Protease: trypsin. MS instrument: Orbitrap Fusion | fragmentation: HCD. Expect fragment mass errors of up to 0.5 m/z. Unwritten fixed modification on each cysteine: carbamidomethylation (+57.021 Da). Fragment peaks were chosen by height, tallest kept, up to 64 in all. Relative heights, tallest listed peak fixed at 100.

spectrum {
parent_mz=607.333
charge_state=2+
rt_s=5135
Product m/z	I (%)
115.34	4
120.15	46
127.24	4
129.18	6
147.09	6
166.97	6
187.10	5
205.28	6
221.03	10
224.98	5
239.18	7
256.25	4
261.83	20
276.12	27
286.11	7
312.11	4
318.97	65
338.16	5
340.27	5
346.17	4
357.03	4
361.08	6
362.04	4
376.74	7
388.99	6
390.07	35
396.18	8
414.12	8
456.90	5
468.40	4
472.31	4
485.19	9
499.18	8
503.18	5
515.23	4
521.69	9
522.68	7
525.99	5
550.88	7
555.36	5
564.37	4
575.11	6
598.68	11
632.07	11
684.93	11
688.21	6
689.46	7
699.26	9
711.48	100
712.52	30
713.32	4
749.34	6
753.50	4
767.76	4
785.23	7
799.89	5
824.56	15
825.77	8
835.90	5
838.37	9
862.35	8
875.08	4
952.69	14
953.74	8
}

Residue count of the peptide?
Residue count: 12.

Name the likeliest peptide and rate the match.
(carb)-AFGALPEAGPLK (strong)

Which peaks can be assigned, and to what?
{"147.09": "y1", "357.03": "y3", "414.12": "y4", "711.48": "y7", "824.56": "y8", "952.69": "y10", "261.83": "b2", "318.97": "b3", "390.07": "b4", "503.18": "b5", "396.18": "y4-H2O", "485.19": "y5 or b5-H2O", "120.15": "F immonium", "712.52": "y7+i", "953.74": "y10+i"}

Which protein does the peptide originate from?
Insulinase family protein (BK022_13045, A0A1S1P8R0), residues 219 to 230; number of other genes with the same peptide: 1.

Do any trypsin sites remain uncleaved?
Zero missed sites.